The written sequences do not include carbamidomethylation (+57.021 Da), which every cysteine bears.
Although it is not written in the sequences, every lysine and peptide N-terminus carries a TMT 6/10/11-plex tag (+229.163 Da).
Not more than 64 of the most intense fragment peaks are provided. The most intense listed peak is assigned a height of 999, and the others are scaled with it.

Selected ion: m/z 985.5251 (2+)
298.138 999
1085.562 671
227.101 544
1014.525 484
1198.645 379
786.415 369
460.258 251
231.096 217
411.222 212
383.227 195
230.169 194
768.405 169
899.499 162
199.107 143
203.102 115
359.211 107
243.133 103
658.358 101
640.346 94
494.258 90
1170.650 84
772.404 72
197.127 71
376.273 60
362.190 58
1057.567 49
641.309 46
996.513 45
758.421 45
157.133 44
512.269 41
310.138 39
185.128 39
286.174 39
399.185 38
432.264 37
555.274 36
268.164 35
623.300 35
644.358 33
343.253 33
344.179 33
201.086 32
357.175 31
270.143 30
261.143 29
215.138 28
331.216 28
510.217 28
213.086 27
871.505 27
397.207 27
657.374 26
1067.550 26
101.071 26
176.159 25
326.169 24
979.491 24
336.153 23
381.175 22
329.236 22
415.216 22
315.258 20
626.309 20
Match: ETPTQIDAIPEAITEL
Match confidence: 99%
Mods: only the fixed ones; Formula: C84[13C]4H145N18[15N]O31; Calculated mass: 1969.0458 Da; Matched intensity: 89%; Cleavages seen: 10 of 15; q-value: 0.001; Precursor neutral mass: 1969.036 Da; Order not fixed by the main ion series: P3-T4, P10-I13, E15-L16
Peak labels: 261.143 (y2 +EL); 362.190 (y3 +T); 772.404 (y7); 359.211 (b1 +E); 460.258 (b2 +T); 658.358 (b4 +PT); 786.415 (b5 +Q); 899.499 (b6 +I); 1014.525 (b7 +D); 1085.562 (b8 +A); 1198.645 (b9 +I); 243.133 (y2-H2O); 344.179 (y3-H2O); 640.346 (b4-H2O); 768.405 (b5-H2O); 996.513 (b7-H2O); 1067.550 (b8-H2O); 331.216 (a1); 432.264 (a2); 758.421 (a5); 871.505 (a6); 1057.567 (a8); 1170.650 (a9); 157.133 (internal AI-CO); 185.128 (internal AI); 197.127 (internal IT-H2O); 199.107 (internal TP); 201.086 (internal EA); 203.102 (internal TE-CO); 213.086 (internal TE-H2O); 215.138 (internal IT); 227.101 (internal PE); 231.096 (internal TE); 268.164 (internal AIT-H2O); 286.174 (internal AIT); 298.138 (internal PEA); 357.175 (internal QID); 397.207 (internal DAIP); 411.222 (internal AIPE); 415.216 (internal EAIT); 512.269 (internal PEAIT); 555.274 (internal PTQID); 626.309 (internal PTQIDA); 641.309 (internal PEAITE); 101.071 (imm Q); 230.169 (whole tag)

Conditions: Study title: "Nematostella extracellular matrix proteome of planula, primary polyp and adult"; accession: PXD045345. The sample was prepared from Nematostella vectensis. Experimental condition: material: decellularized mesoglea (extracellular matrix). Digestion protease: trypsin. Spectrometer: Q Exactive.